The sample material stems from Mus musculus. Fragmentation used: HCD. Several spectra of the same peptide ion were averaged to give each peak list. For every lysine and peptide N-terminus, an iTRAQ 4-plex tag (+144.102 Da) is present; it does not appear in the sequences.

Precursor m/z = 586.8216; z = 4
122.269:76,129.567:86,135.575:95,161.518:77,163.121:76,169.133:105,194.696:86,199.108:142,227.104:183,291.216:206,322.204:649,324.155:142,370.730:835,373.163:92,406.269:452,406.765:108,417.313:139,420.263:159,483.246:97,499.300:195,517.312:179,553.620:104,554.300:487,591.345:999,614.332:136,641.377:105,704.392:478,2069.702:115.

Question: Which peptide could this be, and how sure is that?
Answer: KPEPVPEPKEPS(+79.97)PEK, near certain, 99%

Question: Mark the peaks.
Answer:
- 199.108: int PE-CO
- 227.104: int PE
- 291.216: y1
- 322.204: b3++
- 324.155: int PEP
- 370.730: b4++
- 417.313: b1
- 420.263: y2
- 499.300: y3-H2O
- 517.312: y3
- 591.345: y8-H3PO4++
- 704.392: y10-H3PO4++

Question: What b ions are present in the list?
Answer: b1, b3 and b4.

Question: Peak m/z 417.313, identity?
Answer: It is b1 at m/z 417.313: the first residue (K), charge 1+.